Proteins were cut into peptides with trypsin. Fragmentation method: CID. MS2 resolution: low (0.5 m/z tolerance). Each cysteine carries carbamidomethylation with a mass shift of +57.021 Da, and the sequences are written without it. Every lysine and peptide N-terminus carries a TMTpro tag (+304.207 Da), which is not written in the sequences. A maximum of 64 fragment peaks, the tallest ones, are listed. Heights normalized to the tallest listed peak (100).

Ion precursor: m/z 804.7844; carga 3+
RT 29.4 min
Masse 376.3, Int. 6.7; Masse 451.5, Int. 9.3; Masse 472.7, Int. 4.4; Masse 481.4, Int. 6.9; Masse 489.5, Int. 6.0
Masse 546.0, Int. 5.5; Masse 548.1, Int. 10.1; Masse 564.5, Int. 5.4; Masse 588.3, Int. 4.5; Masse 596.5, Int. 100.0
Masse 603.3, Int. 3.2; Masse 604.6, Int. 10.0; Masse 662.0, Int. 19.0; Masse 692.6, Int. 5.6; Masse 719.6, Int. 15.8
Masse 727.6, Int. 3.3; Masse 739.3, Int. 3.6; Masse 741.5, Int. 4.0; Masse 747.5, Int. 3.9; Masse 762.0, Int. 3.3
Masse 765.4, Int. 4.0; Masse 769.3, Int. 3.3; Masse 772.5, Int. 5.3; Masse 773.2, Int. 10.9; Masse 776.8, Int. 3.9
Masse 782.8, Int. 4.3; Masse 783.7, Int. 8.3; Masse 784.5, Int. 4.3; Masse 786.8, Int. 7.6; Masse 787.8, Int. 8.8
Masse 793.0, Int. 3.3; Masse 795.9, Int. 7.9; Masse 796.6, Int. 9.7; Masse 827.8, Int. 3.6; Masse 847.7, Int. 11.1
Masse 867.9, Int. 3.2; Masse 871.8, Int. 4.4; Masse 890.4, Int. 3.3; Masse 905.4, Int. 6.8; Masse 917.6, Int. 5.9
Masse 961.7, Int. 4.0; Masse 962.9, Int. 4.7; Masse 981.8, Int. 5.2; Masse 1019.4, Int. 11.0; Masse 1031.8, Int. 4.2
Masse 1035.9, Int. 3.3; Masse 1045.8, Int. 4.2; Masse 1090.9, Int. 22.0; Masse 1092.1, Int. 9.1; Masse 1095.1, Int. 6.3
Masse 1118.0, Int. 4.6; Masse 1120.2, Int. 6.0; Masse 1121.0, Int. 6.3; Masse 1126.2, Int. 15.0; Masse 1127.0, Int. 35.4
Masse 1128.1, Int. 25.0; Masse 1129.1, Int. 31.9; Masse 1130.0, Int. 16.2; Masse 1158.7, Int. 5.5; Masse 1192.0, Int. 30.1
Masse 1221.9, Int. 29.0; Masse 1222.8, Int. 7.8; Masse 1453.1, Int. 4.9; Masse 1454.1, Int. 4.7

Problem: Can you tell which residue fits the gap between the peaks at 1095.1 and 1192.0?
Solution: The spacing of 96.9 matches proline (P), whose residue mass is 97.1.

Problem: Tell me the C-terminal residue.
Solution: Lysine, K.

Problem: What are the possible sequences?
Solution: AIDDNQEMPPNKK [confident]

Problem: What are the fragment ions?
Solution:
ion	m/z
y1	451.5
y4	1095.1
y4++	548.1
y5	1192.0
y5++	596.5
y6++	662.0
y9++	847.7
y10++	905.4
y11++	962.9
y12++	1019.4
b1	376.3
b2	489.5
b3	604.6
b4	719.6
b6	961.7
b7	1090.9
b7++	546.0
b8	1221.9
b12++	981.8
b8 isotope	1222.8

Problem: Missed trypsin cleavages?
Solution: Count: 1. Location: after K12.

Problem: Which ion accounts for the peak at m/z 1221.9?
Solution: The ion at m/z 1221.9 is b8, corresponding to the first 8 residues (AIDDNQEM), charge 1+.

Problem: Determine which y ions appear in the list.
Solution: y1, y4, y5, y6, y9, y10, y11 and y12.